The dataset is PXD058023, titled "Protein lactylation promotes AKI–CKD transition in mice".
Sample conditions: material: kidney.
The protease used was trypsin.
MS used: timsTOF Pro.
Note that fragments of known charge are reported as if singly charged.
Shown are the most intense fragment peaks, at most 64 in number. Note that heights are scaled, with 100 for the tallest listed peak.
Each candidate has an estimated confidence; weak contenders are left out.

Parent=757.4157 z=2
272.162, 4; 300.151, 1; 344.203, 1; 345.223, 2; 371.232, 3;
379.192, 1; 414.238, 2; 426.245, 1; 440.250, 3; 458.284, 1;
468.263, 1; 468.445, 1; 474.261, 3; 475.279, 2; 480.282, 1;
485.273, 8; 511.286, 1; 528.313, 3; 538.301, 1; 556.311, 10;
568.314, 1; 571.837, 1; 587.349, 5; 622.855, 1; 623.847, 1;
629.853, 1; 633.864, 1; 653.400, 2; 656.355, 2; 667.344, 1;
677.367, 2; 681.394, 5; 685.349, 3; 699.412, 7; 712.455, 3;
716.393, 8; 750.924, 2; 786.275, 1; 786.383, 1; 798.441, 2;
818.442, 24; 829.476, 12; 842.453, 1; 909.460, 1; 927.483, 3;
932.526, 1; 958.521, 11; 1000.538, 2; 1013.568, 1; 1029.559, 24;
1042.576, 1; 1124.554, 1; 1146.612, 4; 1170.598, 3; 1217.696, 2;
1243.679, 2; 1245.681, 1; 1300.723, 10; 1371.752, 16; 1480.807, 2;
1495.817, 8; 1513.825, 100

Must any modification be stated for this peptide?
Yes. Reportable: hydroxyisobutyrylation on K5.

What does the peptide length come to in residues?
14 residues long.

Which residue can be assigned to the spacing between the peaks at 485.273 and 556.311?
Delta = 71.038; match: alanine (A) (residue mass 71.037).

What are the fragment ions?
345.223 is y_3 +LGR; 474.261 is y_4 +E; 587.349 is y_5 +L; 716.393 is y_6 +E; 829.476 is y_7 +L; 958.521 is y_8 +E; 1029.559 is y_9 +A; 1243.679 is y_10 +K(hib); 1300.723 is y_11 +G; 1371.752 is y_12 +A; 485.273 is b_5; 556.311 is b_6 +A; 685.349 is b_7 +E; 798.441 is b_8 +L; 927.483 is b_9 +E; 677.367 is y_12-H2O(2+); 538.301 is b_6-H2O; 667.344 is b_7-H2O; 909.460 is b_9-H2O; 528.313 is a_6; 1513.825 is parent; 414.238 is internal-AAGK(hib)

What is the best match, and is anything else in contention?
AAAGK(hib)AELELELGR, probability 90%

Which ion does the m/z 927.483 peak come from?
The peak at m/z 927.483 belongs to b_9, i.e. the first 9 residues (AAAGKAELE), charge 1+.

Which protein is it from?
Plectin (Plec, Q9QXS1), residues 2082 to 2095.

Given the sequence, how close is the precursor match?
Since the calculated m/z is 757.4147, the error works out to +1.4 ppm.